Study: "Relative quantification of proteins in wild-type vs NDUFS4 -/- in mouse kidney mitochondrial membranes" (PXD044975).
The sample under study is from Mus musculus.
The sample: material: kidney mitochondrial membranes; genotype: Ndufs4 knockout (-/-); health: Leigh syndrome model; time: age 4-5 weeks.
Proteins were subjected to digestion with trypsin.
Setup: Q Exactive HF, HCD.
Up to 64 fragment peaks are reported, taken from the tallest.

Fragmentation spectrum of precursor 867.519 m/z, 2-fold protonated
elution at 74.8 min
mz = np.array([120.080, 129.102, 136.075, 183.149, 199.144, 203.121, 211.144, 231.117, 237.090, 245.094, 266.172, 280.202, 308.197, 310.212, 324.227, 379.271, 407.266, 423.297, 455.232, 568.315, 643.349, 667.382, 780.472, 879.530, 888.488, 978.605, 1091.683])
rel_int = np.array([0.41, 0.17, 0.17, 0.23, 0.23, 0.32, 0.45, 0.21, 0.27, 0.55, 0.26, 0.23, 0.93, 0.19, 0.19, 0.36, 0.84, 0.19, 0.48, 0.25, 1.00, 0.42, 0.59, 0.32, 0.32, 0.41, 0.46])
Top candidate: VVLPM[Oxidation]PILVLPPIVMS
Assignment confidence: good
Mods: oxidation on M5; Calculated monoisotopic mass: 1733.0235 Da; Explained intensity: 59%; Bond coverage: 5 of 15; Protein: Sideroflexin-5 (Sfxn5, Q925N0); Residues: 259-274
Fragment annotation: 199.144 [b2+], 237.090 [y2+], 308.197 [int. LPP], 310.212 [int. VLP], 324.227 [int. PIL], 407.266 [int. VLPP], 423.297 [int. PILV], 455.232 [int. LPM[Oxidation]P], 568.315 [int. PM[Oxidation]PIL], 643.349 [y6+], 667.382 [int. PM[Oxidation]PILV], 879.530 [b8+], 978.605 [b9+], 1091.683 [b10+]